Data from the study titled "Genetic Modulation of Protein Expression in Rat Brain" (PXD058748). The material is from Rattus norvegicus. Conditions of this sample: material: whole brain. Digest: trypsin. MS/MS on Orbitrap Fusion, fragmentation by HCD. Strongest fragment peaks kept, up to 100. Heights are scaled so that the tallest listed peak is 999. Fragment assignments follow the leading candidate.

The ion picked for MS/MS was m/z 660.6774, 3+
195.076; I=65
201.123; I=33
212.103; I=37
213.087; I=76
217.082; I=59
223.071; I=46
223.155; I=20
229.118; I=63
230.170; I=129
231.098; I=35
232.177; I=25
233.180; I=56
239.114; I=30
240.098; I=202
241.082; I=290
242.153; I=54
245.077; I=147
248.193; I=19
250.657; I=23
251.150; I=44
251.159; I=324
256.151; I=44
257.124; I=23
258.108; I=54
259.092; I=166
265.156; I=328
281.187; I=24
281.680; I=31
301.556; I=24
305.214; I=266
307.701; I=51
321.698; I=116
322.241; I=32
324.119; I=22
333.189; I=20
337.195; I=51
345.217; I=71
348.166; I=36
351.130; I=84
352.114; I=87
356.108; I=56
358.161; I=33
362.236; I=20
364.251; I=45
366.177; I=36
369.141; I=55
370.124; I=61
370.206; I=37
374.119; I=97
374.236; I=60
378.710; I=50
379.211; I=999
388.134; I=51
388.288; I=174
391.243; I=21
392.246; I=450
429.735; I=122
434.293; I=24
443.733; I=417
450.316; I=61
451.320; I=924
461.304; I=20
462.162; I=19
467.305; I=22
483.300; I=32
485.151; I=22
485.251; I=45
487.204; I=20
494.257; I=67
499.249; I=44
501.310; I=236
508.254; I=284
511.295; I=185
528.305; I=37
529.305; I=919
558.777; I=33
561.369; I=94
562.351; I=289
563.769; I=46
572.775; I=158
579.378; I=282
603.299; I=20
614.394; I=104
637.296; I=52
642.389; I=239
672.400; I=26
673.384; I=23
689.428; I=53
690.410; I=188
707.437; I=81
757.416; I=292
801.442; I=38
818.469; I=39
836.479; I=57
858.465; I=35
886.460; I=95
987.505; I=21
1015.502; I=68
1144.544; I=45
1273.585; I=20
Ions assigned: y1 +K(tmtpro) at 451.320, y2 +Q at 579.378, y3 +Q at 707.437, y4 +E at 836.479, b1 +(tmtpro)-S at 392.246, b2 +H at 529.305, b2^2+ at 265.156, b3 +L at 642.389, b3^2+ at 321.698, b4 +D at 757.416, b4^2+ at 379.211, b5 +E at 886.460, b5^2+ at 443.733, b6 +E at 1015.502, b6^2+ at 508.254, b7 +E at 1144.544, b7^2+ at 572.775, b8 +E at 1273.585, b8^2+ at 637.296, y1-17 at 434.293, y2-18 at 561.369, y2-17 at 562.351, y2-17^2+ at 281.680, y3-18 at 689.428, y3-17 at 690.410, y4-18 at 818.469, y7-18^2+ at 603.299, b2-18 at 511.295, b2-18^2+ at 256.151, b4-18^2+ at 370.206, b6-18^2+ at 499.249, b7-18^2+ at 563.769, a1 at 364.251, a2 at 501.310, a3 at 614.394, a5 at 858.465, a6 at 987.505, int LD-28 at 201.123, int DE-28 at 217.082, int HL-28 at 223.155, int LD at 229.118, int EE-28 at 231.098, int EQ-18 at 240.098, int EE-18 at 241.082, int DE at 245.077, int HL at 251.150, int QQ at 257.124, int EQ at 258.108, int EE at 259.092, int DEE-18 at 356.108, int LDE at 358.161, int HLD at 366.177, int EEE-18 at 370.124, int DEE at 374.119, int EEE at 388.134, int LDEE at 487.204, whole tag at 305.214
Leading candidate: (tmtpro)-SHLDEEEEQQK(tmtpro) (99%)
Modified residues: a TMTpro tag on the N-terminus and a TMTpro tag on K11
Theoretical neutral mass: 1979.0093 Da
Matched intensity: 80%
Cleavages seen: 10 of 10
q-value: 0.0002
Precursor neutral mass: 1979.010 Da
Stretches of unproven order: none